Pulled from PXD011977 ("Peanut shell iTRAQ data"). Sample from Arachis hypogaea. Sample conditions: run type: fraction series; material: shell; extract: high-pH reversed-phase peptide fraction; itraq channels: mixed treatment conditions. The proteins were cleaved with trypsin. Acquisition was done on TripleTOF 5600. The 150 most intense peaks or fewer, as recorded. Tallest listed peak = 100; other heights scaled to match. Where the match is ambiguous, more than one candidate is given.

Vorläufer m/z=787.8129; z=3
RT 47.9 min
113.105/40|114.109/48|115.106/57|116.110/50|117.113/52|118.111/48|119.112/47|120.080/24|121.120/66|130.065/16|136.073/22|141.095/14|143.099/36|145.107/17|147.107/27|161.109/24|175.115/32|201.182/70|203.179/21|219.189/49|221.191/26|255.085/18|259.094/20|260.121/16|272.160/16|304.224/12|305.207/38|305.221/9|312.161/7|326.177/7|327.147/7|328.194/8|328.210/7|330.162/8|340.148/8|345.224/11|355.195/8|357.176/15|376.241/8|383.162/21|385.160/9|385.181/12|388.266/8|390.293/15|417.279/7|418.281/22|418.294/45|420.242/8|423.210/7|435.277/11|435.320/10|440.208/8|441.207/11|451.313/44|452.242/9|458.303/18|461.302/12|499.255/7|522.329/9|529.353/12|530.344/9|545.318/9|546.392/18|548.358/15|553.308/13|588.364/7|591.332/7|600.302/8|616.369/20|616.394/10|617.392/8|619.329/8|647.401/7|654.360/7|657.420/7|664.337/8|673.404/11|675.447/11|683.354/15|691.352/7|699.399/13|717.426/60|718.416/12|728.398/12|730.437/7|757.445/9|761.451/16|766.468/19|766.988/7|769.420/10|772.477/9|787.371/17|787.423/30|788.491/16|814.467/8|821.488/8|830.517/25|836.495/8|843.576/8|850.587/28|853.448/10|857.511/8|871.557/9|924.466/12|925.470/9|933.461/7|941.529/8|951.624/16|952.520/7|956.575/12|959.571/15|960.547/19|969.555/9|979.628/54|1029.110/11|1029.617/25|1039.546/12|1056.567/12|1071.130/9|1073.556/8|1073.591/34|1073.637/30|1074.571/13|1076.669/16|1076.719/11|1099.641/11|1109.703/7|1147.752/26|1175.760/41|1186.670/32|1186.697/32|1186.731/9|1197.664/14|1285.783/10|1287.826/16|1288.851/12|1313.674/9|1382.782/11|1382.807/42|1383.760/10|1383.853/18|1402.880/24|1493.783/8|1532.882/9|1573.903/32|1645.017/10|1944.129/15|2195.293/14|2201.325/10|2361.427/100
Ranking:
- (itraq8)-LK(itraq8)EPVLNEITSALIGR, probability 99%
Backbone bonds with an ion: 14 of 15 | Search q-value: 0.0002
What each peak is: 175.115 -> y1 +R | 345.224 -> y3 +IG | 458.303 -> y4 +L | 529.353 -> y5 +A | 616.369 -> y6 +S | 717.426 -> y7 +T | 830.517 -> y8 +I | 959.571 -> y9 +E | 1073.591 -> y10 +N | 1186.670 -> y11 +L | 1382.807 -> y13 +PV | 1944.129 -> y15 +K(itraq8)E | 418.294 -> b1 +(itraq8)-L | 850.587 -> b2 +K(itraq8) | 979.628 -> b3 +E | 1076.669 -> b4 +P | 1175.760 -> b5 +V | 1288.851 -> b6 +L | 1402.880 -> b7 +N | 766.468 -> b8^2+ +E | 1645.017 -> b9 +I | 328.194 -> y3-NH3 | 941.529 -> y9-H2O | 1056.567 -> y10-NH3 | 530.344 -> b4-NH3^2+ | 390.293 -> a1 | 951.624 -> a3 | 2361.427 -> precursor | 260.121 -> int(TSA) | 272.160 -> int(SAL) | 357.176 -> int(LNE) | 113.105 -> tag reporter | 114.109 -> tag reporter | 115.106 -> tag reporter | 116.110 -> tag reporter | 117.113 -> tag reporter | 118.111 -> tag reporter | 119.112 -> tag reporter | 121.120 -> tag reporter